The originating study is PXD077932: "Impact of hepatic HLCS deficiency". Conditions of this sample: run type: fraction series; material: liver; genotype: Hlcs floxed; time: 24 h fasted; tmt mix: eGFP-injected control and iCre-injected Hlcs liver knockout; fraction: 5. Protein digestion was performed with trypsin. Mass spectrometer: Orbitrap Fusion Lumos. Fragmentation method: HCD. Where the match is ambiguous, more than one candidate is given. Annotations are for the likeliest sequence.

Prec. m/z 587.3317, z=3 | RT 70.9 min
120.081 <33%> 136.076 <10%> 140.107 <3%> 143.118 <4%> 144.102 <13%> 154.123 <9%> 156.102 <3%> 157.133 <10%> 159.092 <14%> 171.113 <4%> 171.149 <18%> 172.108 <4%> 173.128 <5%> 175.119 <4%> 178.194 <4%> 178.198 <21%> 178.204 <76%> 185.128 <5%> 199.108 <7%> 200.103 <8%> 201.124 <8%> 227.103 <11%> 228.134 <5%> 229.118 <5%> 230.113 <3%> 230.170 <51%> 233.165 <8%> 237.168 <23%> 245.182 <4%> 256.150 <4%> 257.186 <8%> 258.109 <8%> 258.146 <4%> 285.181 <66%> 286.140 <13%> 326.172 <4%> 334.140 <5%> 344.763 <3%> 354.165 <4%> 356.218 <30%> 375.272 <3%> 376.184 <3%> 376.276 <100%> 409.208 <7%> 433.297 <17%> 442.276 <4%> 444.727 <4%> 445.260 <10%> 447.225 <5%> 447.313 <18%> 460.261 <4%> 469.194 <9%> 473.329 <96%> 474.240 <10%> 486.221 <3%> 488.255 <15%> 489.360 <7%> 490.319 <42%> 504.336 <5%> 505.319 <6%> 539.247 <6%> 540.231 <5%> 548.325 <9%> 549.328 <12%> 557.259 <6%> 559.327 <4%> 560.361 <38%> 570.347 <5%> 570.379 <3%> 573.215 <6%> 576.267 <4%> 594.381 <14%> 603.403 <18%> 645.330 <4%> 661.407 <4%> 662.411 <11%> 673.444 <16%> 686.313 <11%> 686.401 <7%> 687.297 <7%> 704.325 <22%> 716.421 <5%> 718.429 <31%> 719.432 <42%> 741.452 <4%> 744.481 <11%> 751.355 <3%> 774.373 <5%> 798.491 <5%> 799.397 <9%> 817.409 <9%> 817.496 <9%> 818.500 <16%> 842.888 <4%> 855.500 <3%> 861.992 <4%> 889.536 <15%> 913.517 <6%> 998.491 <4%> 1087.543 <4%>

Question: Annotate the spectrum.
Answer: imm(F) = 120.081 | a2 = 230.113 | cleaved tag = 230.170 | y2 2+ = 237.168 | b2 = 258.109 | int DAF = 334.140 | b3-NH3 = 354.165 | y1 = 376.276 | int LDAF = 447.225 | b4-NH3 = 469.194 | y2 = 473.329 | b4 = 486.221 | b5-H2O = 539.247 | b5-NH3 = 540.231 | b5 = 557.259 | y3 = 560.361 | y4 = 673.444 | b6-H2O = 686.313 | y11-H2O 2+ = 686.401 | b6-NH3 = 687.297 | b6 = 704.325 | y5 = 744.481 | b7-H2O = 799.397 | b7 = 817.409 | b9-H2O = 998.491 | b10 = 1087.543

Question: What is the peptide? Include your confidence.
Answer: QELDAFLAQALSPK(+229.16) (almost certain)

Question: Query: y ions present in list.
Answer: y1, y2, y3, y4 and y5.

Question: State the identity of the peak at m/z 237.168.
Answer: m/z 237.168 is due to y2 2+, that is, the last 2 residues (PK), charge 2+.

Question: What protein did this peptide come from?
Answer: Constitutive coactivator of PPAR-gamma-like protein 1 (FAM120A, Q6A0A9), residues 732 to 745.

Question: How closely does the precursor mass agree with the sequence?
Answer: +0.8 ppm, based on a calculated m/z of 587.3312.